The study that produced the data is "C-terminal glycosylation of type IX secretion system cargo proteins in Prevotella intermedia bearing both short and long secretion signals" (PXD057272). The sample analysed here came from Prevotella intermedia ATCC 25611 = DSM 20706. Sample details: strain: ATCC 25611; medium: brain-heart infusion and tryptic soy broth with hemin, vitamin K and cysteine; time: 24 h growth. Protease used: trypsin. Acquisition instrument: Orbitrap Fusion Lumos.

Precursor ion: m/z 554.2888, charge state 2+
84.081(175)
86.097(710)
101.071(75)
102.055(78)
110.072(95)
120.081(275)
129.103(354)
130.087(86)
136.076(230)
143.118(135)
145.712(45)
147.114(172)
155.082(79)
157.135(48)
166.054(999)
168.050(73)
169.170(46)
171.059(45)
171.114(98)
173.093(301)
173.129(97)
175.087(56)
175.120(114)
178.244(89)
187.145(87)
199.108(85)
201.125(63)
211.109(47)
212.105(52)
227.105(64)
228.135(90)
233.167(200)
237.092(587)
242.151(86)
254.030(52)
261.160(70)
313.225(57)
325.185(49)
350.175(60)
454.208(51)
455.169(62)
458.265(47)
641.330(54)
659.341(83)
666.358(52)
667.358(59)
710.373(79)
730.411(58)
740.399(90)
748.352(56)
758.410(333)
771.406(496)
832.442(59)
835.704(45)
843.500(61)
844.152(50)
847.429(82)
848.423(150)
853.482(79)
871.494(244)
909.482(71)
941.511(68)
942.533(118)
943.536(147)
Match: KGDLTGSVLAM[Oxidation] [0.70]; none of these [0.30]
Measured neutral mass: 1106.563 Da
Peak identities: 166.054 [y1], 237.092 [y2], 350.175 [y3], 659.341 [b7], 758.410 [b8], 871.494 [b9], 942.533 [b10], 102.055 [y1-CH4SO], 173.093 [y2-CH4SO], 641.330 [b7-H2O], 740.399 [b8-H2O], 853.482 [b9-H2O], 730.411 [a8], 843.500 [a9], 84.081 [immonium K-NH3], 86.097 [immonium L/I]